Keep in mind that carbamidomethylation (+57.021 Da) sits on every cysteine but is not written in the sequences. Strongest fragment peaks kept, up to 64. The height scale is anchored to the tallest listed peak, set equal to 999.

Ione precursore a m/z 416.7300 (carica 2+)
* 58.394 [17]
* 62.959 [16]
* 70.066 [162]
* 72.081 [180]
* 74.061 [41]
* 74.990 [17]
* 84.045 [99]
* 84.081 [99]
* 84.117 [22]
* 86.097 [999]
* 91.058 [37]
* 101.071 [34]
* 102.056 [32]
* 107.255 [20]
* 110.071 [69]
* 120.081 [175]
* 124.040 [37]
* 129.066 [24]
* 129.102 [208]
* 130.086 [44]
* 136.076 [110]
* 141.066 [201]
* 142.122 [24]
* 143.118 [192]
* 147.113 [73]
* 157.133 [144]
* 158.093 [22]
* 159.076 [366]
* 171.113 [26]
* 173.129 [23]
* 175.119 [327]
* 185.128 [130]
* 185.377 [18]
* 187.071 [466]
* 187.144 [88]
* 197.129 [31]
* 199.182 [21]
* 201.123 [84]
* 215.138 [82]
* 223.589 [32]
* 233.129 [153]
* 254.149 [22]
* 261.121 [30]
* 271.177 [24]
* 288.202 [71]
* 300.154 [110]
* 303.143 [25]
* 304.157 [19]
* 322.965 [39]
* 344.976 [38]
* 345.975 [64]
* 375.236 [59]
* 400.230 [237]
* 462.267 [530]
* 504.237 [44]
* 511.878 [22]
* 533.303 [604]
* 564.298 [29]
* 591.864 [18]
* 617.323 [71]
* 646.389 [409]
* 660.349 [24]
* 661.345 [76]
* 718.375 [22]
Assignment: GELASSLR, probability 0.99
Modifications: none
Formula: C34H61N11O13
Precursor error: +0.5 ppm
Share of listed intensity explained: 60%
Backbone bonds with an ion: 6 of 7
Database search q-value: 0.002
Assigned peaks:
imm. L/I: 86.10
y5: 533.30
y4: 462.27
b2: 187.07
y6: 646.39
a2: 159.08
y1: 175.12
int. LA-CO: 157.13
int. LA: 185.13
b3: 300.15
imm. E-H2O: 84.05
int. SL: 201.12
y2: 288.20
y3: 375.24
imm. E: 102.06
y2-NH3: 271.18
int. SL-CO: 173.13
y1-NH3: 158.09

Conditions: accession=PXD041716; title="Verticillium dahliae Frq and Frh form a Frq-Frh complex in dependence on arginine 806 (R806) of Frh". organism=Verticillium dahliae JR2. Sample details: strain: JR2; material: mycelium; medium: simulated xylem medium; time: 2 days; extract: GFP pull-down eluate. Cleaved with trypsin. Instrument: Q Exactive HF. Multiply charged fragments may be listed at their singly charged m/z, since the data were charge-deconvoluted.